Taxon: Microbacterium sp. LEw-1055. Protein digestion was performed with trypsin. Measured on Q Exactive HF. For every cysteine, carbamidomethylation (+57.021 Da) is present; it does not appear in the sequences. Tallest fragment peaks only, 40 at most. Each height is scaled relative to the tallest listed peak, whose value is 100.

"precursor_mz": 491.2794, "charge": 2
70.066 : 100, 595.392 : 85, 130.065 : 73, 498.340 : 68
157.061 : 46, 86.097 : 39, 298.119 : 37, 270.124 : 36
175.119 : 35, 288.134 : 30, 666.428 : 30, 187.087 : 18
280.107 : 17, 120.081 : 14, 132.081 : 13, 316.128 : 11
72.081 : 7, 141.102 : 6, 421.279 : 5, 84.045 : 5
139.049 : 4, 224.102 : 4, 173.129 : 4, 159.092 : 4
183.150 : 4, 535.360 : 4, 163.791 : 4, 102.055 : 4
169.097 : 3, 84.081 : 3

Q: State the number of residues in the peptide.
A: A total of 8 residues.

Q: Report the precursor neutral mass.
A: The calculation (m/z − 1.00728) × 2 returns 980.544 Da.

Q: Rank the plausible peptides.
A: EWAPPLLR [near certain]

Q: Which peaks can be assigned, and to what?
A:
m/z 70.066: imm P
m/z 84.045: imm E-H2O
m/z 86.097: imm L/I
m/z 102.055: a1
m/z 141.102: AP-CO internal
m/z 159.092: imm W
m/z 169.097: AP internal
m/z 175.119: y1
m/z 288.134: a2
m/z 298.119: b2-H2O
m/z 316.128: b2
m/z 421.279: PPLL internal
m/z 498.340: y4
m/z 595.392: y5
m/z 666.428: y6

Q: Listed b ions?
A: b2.